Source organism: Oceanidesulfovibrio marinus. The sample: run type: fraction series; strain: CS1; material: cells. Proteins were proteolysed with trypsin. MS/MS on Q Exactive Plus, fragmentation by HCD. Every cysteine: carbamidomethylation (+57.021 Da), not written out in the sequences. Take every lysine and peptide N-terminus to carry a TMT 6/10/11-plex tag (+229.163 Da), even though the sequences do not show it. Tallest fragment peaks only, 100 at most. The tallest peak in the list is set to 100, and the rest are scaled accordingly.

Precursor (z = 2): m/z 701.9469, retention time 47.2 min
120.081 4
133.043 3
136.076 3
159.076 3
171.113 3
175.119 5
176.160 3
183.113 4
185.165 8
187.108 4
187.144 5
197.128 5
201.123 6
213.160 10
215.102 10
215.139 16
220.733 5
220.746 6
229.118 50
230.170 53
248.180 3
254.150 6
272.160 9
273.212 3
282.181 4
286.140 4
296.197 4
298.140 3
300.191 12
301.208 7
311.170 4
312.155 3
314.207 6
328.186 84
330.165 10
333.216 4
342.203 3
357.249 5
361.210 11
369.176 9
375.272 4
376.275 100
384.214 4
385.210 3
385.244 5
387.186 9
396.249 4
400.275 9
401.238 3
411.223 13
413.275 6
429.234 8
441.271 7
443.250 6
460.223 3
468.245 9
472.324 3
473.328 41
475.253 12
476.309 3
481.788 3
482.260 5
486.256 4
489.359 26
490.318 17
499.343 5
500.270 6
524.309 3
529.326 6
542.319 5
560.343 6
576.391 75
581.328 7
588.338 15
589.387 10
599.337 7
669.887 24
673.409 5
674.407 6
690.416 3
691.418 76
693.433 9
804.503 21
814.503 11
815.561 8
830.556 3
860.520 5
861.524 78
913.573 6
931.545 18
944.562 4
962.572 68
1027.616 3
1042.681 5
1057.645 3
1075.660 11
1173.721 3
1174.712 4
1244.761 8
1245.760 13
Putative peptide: MNILLVNK
Estimated probability: 99%
PTMs: only the fixed ones; Molecular formula: C58[13C]8H117N13[15N]2O15S; Calculated monoisotopic mass: 1401.8783 Da; Error: +0.6 ppm; Matched intensity: 22%; Bonds covered: 6 of 7; Protein's organism: Oceanidesulfovibrio marinus; Residues the ladder does not order: none
What each peak is: y1 = 376.275, cleaved tag = 230.170, y2 = 490.318, b3 = 588.338, b2 = 475.253, b1 = 361.210, b5 = 814.503, y3 = 589.387, prec-NH3++ = 693.433, y5 = 815.561, a3 = 560.343, b6 = 913.573, y7 = 1042.681, a1 = 333.216, b7 = 1027.616